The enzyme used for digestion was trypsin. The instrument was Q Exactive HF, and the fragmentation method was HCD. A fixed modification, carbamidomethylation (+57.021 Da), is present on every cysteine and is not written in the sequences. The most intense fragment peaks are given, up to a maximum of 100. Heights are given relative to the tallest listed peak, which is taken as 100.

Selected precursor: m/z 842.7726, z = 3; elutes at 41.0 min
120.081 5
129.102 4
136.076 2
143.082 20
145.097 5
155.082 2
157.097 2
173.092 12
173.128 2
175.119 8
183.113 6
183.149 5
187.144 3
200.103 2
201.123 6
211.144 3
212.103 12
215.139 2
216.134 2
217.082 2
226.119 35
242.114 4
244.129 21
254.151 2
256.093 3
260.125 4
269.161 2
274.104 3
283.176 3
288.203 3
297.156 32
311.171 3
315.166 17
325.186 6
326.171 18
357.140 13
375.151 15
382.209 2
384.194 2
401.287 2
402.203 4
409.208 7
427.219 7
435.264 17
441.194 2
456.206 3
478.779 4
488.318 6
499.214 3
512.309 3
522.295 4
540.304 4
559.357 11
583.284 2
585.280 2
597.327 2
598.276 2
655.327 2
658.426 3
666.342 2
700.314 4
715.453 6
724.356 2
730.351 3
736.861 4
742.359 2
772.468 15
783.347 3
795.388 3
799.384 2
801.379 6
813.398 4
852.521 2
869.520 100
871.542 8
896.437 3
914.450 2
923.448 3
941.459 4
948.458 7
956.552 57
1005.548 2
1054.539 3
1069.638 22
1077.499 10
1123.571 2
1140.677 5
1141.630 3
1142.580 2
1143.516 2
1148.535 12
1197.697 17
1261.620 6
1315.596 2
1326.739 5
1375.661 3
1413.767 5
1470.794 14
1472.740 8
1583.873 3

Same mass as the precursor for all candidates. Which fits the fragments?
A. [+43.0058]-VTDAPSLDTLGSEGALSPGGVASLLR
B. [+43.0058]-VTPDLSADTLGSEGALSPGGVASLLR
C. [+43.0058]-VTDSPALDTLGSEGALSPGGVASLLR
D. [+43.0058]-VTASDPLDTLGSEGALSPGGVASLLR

Answer: D
Matched b and y fragment ions: 21 for A, 22 for B, 21 for C and 24 for D.

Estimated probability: 85%
Matched peaks:
129.10,internal GV-CO
143.08,b1
145.10,internal TA-CO
155.08,internal PG
157.10,internal GV
173.09,internal TA
173.13,internal LS-CO
175.12,y1
183.11,internal LS-H2O
183.15,internal PL-CO
187.14,internal TL-CO
201.12,internal LS
211.14,internal PL
212.10,internal PGG
215.14,internal TL
216.13,a2
217.08,internal DT
226.12,b2-H2O
242.11,internal SPG
244.13,b2
256.09,internal ASD-H2O
260.13,internal TAS
274.10,internal ASD
288.20,y2
297.16,b3-H2O
311.17,internal PGGV
315.17,b3
326.17,internal DPL
375.15,internal TASD
382.21,internal PGGVA
401.29,y3
402.20,b4
427.22,internal PLDT
435.26,y9++
478.78,y10++
488.32,y4
499.21,b5-H2O
540.30,internal PLDTL
559.36,y5
597.33,internal PLDTLG
658.43,y6
715.45,y7
772.47,y8
869.52,y9
956.55,y10
1005.55,y21++
1054.54,y22-NH3++
1069.64,y11
1140.68,y12
1197.70,y13
1326.74,y14
1413.77,y15
1470.79,y16
1583.87,y17